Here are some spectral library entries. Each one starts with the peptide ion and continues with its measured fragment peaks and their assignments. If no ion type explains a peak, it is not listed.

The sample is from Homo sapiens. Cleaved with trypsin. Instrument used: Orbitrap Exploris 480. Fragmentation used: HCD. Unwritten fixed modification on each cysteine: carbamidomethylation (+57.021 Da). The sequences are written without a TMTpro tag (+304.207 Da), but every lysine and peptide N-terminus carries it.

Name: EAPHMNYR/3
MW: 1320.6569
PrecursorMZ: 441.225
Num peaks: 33
110.07 54 immonium H
112.09 8 immonium R-NH3
136.08 10 immonium Y
158.09 10 y1-NH3
175.12 31 y1
207.12 9 int. PH-CO
235.12 16 int. PH
246.09 10 int. MN
250.12 5 int. NY-CO
269.11 7 int. HM
278.11 3 int. NY
305.21 12 cleaved tag
321.16 11 y2-NH3
338.18 6 y2
360.67 23 y5^2
366.16 3 int. PHM
370.21 9 b4^2
406.26 9 a1
409.19 8 y6^2
434.26 61 b1
435.20 8 y3-NH3
452.23 21 y3
477.30 12 a2
505.29 100 b2
546.21 3 int. HMNY
566.24 4 y4-NH3
583.27 63 y4
602.35 8 b3
703.30 5 y5-NH3
720.32 33 y5
800.35 3 y6-NH3
817.38 32 y6
888.41 12 y7
Reliability: 99%

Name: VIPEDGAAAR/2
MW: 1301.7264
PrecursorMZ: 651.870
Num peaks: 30
112.09 5 immonium R-NH3
158.09 9 y1-NH3
175.12 38 y1
200.10 4 int. GAA
227.10 6 int. PE
229.13 6 y2-NH3
246.16 4 y2
300.17 5 y3-NH3
305.21 13 cleaved tag
315.13 2 int. DGAA
317.19 2 y3
342.13 10 int. PED
376.29 13 a1
399.15 7 int. PEDG
404.28 34 b1
428.23 3 y5-NH3
445.25 100 y5
470.19 6 int. PEDGA
489.37 3 a2
517.37 30 b2
541.23 6 int. PEDGAA
543.25 3 y6-NH3
560.28 14 y6
743.46 3 b4
769.35 8 y8-NH3
786.37 25 y8
858.49 4 b5
899.46 11 y9
915.51 4 b6
986.55 2 b7
Reliability: 99%